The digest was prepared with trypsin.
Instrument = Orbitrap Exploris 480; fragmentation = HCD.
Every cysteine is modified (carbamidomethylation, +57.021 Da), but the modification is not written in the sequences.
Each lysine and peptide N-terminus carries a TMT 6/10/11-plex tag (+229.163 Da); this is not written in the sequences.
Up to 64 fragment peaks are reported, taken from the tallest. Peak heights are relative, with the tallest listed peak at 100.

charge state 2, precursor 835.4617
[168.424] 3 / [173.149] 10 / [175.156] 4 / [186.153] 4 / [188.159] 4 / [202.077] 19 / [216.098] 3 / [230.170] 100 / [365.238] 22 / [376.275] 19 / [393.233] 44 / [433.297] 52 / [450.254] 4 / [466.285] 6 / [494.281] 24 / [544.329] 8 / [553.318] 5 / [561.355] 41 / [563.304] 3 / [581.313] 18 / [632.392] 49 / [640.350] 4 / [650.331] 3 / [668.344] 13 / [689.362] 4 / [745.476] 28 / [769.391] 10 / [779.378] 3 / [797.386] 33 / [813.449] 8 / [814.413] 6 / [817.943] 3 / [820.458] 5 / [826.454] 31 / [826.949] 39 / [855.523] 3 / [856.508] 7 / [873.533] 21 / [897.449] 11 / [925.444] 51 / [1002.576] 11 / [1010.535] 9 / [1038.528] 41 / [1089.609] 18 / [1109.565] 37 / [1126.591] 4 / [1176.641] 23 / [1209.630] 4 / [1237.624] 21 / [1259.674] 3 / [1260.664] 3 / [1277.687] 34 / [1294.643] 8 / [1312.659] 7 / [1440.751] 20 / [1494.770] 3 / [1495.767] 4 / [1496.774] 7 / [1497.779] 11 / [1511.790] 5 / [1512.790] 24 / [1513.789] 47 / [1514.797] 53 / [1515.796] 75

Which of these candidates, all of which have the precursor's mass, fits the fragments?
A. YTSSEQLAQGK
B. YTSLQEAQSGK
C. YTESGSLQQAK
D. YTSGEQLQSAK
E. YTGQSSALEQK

Option A, YTSSEQLAQGK. Matched b and y ion counts: 20 for A, 10 for B, 6 for C, 8 for D and 6 for E.

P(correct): 99%
Marked peaks: 230.170 -> tag ion, 365.238 -> a_1, 376.275 -> y_1, 393.233 -> b_1, 433.297 -> y_2, 466.285 -> a_2, 494.281 -> b_2, 544.329 -> y_3-NH3, 553.318 -> a_3, 561.355 -> y_3, 563.304 -> b_3-H2O, 581.313 -> b_3, 632.392 -> y_4, 640.350 -> a_4, 650.331 -> b_4-H2O, 668.344 -> b_4, 745.476 -> y_5, 769.391 -> a_5, 779.378 -> b_5-H2O, 797.386 -> b_5, 826.454 -> p-H2O^2, 826.949 -> p-NH3^2, 856.508 -> y_6-NH3, 873.533 -> y_6, 897.449 -> a_6, 925.444 -> b_6, 1002.576 -> y_7, 1010.535 -> a_7, 1038.528 -> b_7, 1089.609 -> y_8, 1109.565 -> b_8, 1176.641 -> y_9, 1209.630 -> a_9, 1237.624 -> b_9, 1259.674 -> y_10-H2O, 1260.664 -> y_10-NH3, 1277.687 -> y_10, 1294.643 -> b_10